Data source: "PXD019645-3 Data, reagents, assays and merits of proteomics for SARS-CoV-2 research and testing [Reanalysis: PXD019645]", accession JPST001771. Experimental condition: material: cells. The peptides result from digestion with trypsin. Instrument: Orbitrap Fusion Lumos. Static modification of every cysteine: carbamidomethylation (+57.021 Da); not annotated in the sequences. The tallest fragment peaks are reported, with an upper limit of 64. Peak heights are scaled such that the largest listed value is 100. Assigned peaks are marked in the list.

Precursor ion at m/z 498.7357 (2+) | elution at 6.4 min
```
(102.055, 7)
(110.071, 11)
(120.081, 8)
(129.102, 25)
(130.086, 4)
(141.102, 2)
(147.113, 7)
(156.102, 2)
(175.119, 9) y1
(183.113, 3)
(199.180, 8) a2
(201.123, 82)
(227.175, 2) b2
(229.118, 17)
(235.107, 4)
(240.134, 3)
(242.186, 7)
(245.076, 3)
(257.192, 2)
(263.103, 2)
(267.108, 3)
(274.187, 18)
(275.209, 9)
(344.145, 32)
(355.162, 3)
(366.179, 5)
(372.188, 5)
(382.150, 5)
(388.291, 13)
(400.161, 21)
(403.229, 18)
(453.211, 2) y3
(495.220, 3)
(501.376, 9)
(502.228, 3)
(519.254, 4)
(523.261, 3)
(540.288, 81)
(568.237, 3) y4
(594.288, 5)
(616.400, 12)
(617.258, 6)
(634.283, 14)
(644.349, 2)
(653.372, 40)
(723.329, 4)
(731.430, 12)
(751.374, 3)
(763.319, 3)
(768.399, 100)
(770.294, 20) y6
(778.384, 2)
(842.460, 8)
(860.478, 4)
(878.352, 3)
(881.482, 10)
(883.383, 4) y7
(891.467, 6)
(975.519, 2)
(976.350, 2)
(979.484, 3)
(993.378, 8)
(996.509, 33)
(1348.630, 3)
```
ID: LLSDDYDR
Probability: 90%
Mods: none; Elemental formula: C42H65N11O17; Calculated monoisotopic mass: 995.4560 Da; Error: +0.9 ppm; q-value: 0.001; Measured neutral mass: 995.457 Da